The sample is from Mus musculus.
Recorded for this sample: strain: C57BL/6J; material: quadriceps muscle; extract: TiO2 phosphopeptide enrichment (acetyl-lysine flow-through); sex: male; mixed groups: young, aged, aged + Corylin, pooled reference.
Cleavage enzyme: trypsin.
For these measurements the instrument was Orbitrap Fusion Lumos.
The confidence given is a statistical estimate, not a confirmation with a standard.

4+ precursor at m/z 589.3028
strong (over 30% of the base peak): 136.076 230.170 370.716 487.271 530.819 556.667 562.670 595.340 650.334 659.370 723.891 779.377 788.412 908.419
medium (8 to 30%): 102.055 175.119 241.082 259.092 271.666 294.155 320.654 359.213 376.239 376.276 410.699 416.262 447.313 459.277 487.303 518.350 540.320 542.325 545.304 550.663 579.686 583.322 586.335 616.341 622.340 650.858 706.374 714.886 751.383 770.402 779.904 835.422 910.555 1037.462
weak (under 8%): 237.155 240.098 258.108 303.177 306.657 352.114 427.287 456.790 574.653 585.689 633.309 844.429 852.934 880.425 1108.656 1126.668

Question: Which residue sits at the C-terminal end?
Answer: Arginine (R)

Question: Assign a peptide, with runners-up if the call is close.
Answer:
- [TMT6plex]-EQYEEEQESK[TMT6plex]AELQR, 99%

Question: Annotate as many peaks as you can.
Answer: 102.055: immonium E, 136.076: immonium Y, 175.119: y1, 230.170: intact tag, 240.098: int(EQ-H2O), 241.082: int(EE-H2O), 258.108: int(EQ), 259.092: int(EE), 303.177: y2, 359.213: b1, 416.262: y3, 459.277: a2, 487.271: b2, 487.303: y6^2, 530.819: y7^2, 545.304: y4, 586.335: y8-H2O^2, 595.340: y8^2, 616.341: y5, 622.340: a3, 633.309: b3-NH3, 650.334: b3, 650.858: y9-NH3^2, 659.370: y9^2, 714.886: y10-H2O^2, 723.891: y10^2, 751.383: a4, 779.377: b4, 779.904: y11-NH3^2, 788.412: y11^2, 852.934: y12^2, 880.425: a5, 908.419: b5, 1037.462: b6

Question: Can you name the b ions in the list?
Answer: b1, b2, b3, b4, b5 and b6.

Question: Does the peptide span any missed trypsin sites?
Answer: Count: 1. Location: after K10.